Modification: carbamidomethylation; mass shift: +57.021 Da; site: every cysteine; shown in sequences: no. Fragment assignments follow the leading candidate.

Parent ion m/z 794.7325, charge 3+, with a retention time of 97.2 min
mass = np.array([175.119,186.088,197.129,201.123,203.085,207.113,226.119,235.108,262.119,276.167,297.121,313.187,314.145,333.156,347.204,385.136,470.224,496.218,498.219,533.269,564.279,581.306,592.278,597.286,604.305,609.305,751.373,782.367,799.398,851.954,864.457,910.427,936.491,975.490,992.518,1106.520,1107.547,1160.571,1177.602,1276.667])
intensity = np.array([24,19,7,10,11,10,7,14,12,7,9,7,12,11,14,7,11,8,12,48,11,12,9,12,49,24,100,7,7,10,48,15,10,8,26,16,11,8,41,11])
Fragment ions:
175.119  y(1)
276.167  y(2)
347.204  y(3)
533.269  y(5)
604.305  y(6)
751.373  y(7)
864.457  y(8)
992.518  y(9)
1177.602  y(11)
1276.667  y(12)
235.108  b(2)
496.218  b(4)
609.305  b(5)
1106.520  b(10)
975.490  y(9)-NH3
1160.571  y(11)-NH3
592.278  b(5)-NH3
207.113  a(2)
581.306  a(5)
186.088  int. GQ
262.119  int. FN
314.145  int. GQQ
333.156  int. AFN
385.136  int. PDDG
498.219  int. PDDGL
597.286  int. PDDGLV
Candidate: YAFNLPDDGLVGQQLFAGEATR
Chance of being right: 0.99
PTMs: none | Molecular formula: C107H160N28O34 | Monoisotopic mass: 2381.1652 Da | Error: +4.4 ppm | Matched intensity: 81% | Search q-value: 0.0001 | Protein: 1,4-dihydroxy-2-naphthoyl-CoA synthase (menB, Q1D7L6) | Location: 246-267 | Taxon: Myxococcus xanthus | Measured neutral mass: 2381.176 Da

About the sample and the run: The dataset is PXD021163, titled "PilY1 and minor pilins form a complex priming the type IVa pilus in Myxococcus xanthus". Sampled organism(s): Myxococcus xanthus DK 1622. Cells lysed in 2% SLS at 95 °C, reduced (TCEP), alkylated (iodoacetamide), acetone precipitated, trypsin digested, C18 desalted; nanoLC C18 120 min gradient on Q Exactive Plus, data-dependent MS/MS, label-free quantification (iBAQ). Recorded for this sample: strain: DK1622 derivative. Proteins were cut into peptides with trypsin.